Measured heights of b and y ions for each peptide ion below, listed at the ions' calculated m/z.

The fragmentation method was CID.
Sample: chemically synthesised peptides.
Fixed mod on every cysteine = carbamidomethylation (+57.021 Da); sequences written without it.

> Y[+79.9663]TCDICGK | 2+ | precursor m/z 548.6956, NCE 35
204.134 13 y_2
345.085 29 b_2
364.165 58 y_3
376.657 9 y_6++
427.181 6 y_7++
477.249 17 y_4
505.115 28 b_3
592.276 41 y_5
620.142 14 b_4
733.226 26 b_5
752.307 100 y_6
853.354 5 y_7
893.257 28 b_6
950.278 5 b_7

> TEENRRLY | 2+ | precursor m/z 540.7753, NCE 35
182.081 48 y_1
231.098 4 b_2
295.165 26 y_2
304.187 56 y_4++
315.646 4 b_5++
360.140 18 b_3
361.209 2 y_5++
393.696 48 b_6++
425.730 8 y_6++
450.238 100 b_7++
451.266 100 y_3
474.183 12 b_4
490.251 2 y_7++
607.367 30 y_4
630.284 8 b_5
786.385 10 b_6
899.469 48 b_7

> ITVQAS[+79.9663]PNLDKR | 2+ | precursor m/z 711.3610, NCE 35
215.139 3 b_2
303.214 100 y_2
314.207 1 b_3
418.241 8 y_3
442.266 8 b_4
490.732 3 y_8++
513.303 9 b_5
531.325 6 y_4
554.761 7 y_9++
604.295 30 y_10++
624.305 6 b_11++
645.368 11 y_5
654.819 30 y_11++
680.302 17 b_6
742.421 96 y_6
891.397 4 b_8
909.419 20 y_7
980.456 18 y_8
1004.481 3 b_9
1108.515 4 y_9
1119.508 50 b_10
1207.583 4 y_10
1247.603 5 b_11

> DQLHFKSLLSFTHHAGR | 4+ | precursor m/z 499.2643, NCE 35
175.119 3 y_1
220.622 12 y_4++
226.786 8 y_6+++
232.140 4 y_2
244.093 15 b_2
275.809 3 y_7+++
286.149 3 b_7+++
289.151 4 y_5++
303.178 14 y_3
323.843 3 b_8+++
339.675 5 y_6++
342.514 4 y_9+++
357.177 5 b_3
361.538 1 b_9+++
380.209 4 y_10+++
385.203 11 b_6++
409.219 7 y_11+++
413.209 16 y_7++
428.719 5 b_7++
440.236 15 y_4
451.918 5 y_12+++
456.725 64 y_8++
473.254 5 b_12+++
485.261 57 b_8++
494.236 11 b_4
513.267 58 y_9++
518.940 5 b_13+++
541.803 8 b_9++
546.627 58 y_14+++
564.627 5 b_14+++
569.809 19 y_10++
577.295 7 y_5
584.322 100 y_15+++
588.306 4 b_15+++
613.325 43 y_11++
627.008 11 y_16+++
641.304 8 b_5
658.854 4 b_11++
677.373 4 y_12++
678.343 8 y_6
709.377 3 b_12++
750.907 5 y_13++
769.399 15 b_6
777.907 12 b_13++
912.443 1 y_8

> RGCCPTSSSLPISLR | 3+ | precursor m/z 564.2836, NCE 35
288.203 1 y_2
293.190 17 y_5++
349.732 3 y_6++
366.649 4 b_6++
375.235 4 y_3
410.165 2 b_7++
453.681 5 b_8++
480.280 2 y_9++
488.319 15 y_4
497.197 10 b_9++
530.803 3 y_10++
534.191 2 b_4
553.740 65 b_10++
579.330 1 y_11++
585.372 100 y_5
602.266 2 b_11++
658.808 1 b_12++
659.345 1 y_12++
698.456 7 y_6
702.324 2 b_13++
732.292 2 b_6
785.488 7 y_7
819.324 2 b_7
872.520 4 y_8
959.552 2 y_9
993.388 4 b_9
1106.472 6 b_10

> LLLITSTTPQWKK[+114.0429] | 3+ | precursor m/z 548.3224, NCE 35
227.175 11 b_2
261.156 1 y_1
340.259 5 b_3
389.251 1 y_2
400.724 18 y_5++
451.248 4 y_6++
453.344 3 b_4
501.772 1 y_7++
575.330 3 y_3
595.812 18 y_9++
652.354 12 y_10++
691.906 3 b_12++
703.389 1 y_4
708.896 100 y_11++
765.438 5 y_12++
800.441 6 y_5

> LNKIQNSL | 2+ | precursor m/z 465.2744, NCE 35
219.134 31 y_2
228.134 44 b_2
235.160 2 b_4++
333.177 51 y_3
356.229 40 b_3
399.727 87 b_7++
408.732 40 y_7++
469.313 7 b_4
574.320 51 y_5
597.372 87 b_5
702.414 100 y_6
711.415 31 b_6
798.447 22 b_7
816.457 38 y_7